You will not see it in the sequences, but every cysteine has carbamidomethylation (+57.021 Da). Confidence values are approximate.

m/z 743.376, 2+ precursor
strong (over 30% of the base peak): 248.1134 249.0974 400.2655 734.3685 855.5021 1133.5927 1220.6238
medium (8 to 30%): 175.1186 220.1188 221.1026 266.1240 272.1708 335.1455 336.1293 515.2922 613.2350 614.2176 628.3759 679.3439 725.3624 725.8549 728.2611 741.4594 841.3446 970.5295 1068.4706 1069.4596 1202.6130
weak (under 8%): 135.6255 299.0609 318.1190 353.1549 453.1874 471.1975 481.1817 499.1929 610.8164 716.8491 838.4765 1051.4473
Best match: QHSYDNILDKPR [0.99]
Theoretical neutral mass: 1484.7372 Da
Matched intensity: 85%
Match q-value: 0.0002
Protein match: Glutamate receptor ionotropic, NMDA 2A (Grin2a, P35436)
Species: Mus musculus
Precursor neutral mass: 1484.737 Da
Peak identities:
175.1186,y1
248.1134,b2-H2O
249.0974,b2-NH3
266.1240,b2
272.1708,y2
335.1455,b3-H2O
336.1293,b3-NH3
353.1549,b3
400.2655,y3
499.1929,b4-NH3
515.2922,y4
610.8164,y10^2
613.2350,b5-H2O
614.2176,b5-NH3
628.3759,y5
679.3439,y11^2
728.2611,b6-NH3
734.3685,prec-H2O^2
741.4594,y6
838.4765,y7-NH3
841.3446,b7-NH3
855.5021,y7
970.5295,y8
1068.4706,b9-H2O
1069.4596,b9-NH3
1133.5927,y9
1202.6130,y10-H2O
1220.6238,y10

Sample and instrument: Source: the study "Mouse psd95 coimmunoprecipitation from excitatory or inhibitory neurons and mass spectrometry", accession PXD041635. Sample organism: Mus musculus. Sample conditions: genotype: PSD95-GFP knock-in, Cre in CaMKII excitatory neurons; neuron type: excitatory; extract: GFP nanobody pull-down of PSD95 complexes. Cleaved with trypsin. These are HCD spectra acquired on LTQ.